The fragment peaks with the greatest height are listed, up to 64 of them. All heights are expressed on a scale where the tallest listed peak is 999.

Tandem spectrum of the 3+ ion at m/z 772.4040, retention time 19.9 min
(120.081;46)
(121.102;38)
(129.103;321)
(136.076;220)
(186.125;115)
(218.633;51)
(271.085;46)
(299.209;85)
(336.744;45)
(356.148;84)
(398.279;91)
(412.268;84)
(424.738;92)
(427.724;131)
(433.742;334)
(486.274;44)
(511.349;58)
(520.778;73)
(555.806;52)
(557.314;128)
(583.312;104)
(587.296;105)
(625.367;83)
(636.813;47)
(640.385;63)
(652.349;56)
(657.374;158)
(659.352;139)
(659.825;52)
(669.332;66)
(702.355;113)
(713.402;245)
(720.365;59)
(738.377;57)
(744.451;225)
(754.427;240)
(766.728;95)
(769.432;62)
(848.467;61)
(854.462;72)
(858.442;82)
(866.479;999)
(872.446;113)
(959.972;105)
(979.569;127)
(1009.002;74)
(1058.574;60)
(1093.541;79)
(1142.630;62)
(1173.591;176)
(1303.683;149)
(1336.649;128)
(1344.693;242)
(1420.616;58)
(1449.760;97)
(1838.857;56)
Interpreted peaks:
129.103 y1-H2O
136.076 immonium Y
186.125 int GK
299.209 b3
356.148 int PEE
398.279 b4
412.268 y3
424.738 y7-H2O++
427.724 b9-H2O++
433.742 y7++
486.274 b10++
511.349 y4
520.778 b11-H2O++
583.312 b6-NH3
587.296 b12++
640.385 y5
657.374 b7
659.825 b13-H2O++
766.728 precursor-NH3+++
769.432 y6
848.467 y7-H2O
858.442 y15++
866.479 y7
872.446 b9
979.569 y8
1009.002 y18++
1058.574 b11
1142.630 y9
1173.591 b12
1336.649 b13
1344.693 y11
1449.760 b14
Top candidate: LGKVSDGNTVSDYLPEEVKHK
Posterior probability: 99%
Modified residues: none
Explained intensity: 67%
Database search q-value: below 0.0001
Species: Acididesulfobacillus acetoxydans

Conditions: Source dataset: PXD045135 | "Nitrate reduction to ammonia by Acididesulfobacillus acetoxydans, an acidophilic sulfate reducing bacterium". Sample origin: Acididesulfobacillus acetoxydans. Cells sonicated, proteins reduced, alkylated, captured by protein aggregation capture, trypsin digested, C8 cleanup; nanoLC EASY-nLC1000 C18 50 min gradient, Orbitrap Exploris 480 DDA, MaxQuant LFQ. The proteins were cleaved with trypsin. How were the spectra acquired? On Orbitrap Exploris 480, using HCD.